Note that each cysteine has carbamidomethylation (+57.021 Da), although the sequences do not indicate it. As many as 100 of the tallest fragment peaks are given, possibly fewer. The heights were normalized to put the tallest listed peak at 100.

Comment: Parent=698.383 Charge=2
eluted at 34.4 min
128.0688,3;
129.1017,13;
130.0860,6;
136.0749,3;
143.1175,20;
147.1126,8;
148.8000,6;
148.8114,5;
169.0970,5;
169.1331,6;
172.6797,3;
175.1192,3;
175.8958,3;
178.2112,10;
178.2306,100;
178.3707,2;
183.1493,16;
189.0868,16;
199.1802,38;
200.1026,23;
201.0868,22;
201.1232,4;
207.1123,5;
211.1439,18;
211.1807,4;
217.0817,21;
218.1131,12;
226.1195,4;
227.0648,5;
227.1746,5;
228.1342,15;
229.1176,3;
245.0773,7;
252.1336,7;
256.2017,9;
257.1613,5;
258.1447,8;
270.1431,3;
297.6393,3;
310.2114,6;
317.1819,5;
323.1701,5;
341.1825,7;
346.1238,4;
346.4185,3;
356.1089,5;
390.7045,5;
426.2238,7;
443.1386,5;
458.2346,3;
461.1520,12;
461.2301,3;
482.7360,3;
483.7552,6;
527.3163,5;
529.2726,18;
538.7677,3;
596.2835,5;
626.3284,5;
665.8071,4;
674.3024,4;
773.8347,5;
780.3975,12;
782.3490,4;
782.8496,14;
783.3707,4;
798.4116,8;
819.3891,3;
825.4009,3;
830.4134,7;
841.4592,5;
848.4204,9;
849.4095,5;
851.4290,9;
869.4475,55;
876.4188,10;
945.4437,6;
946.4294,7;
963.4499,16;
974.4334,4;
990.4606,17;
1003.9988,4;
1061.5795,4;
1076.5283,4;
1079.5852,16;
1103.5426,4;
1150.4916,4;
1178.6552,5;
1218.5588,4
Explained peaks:
200.10 y_2-H2O
201.09 y_2-NH3
218.11 y_2
226.12 b_2-NH3
252.13 int(PAT-H2O)
270.14 int(PAT)
310.21 int(PIV)
317.18 y_3
341.18 int(APAT)
390.70 b_9-H2O 2+
426.22 b_10-H2O 2+
458.23 b_5
483.76 b_11 2+
527.32 y_5
529.27 b_6
626.33 b_7
780.40 b_9-H2O
798.41 b_9
851.43 b_10-H2O
869.45 b_10
1061.58 b_12-H2O
1079.59 b_12
1178.66 b_13
Top hit: KNGSAAPATAPIVQA, 99%
Modified residues: none
Molecular formula: C60H102N18O20
Calculated mass: 1394.7518 Da
Explained intensity: 30%
Cleavages seen: 8 of 14
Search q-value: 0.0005
Precursor neutral mass: 1394.751 Da
Order not fixed by the main ion series: K1-A5, A8-T9, Q14-A15

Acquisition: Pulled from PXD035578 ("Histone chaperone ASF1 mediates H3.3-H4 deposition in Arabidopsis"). The sample was taken from Arabidopsis thaliana. Sample conditions: strain: Col-0; method: IP-MS, 140 min gradient, Orbitrap. Digestion protease: trypsin. The spectra were recorded with HCD fragmentation.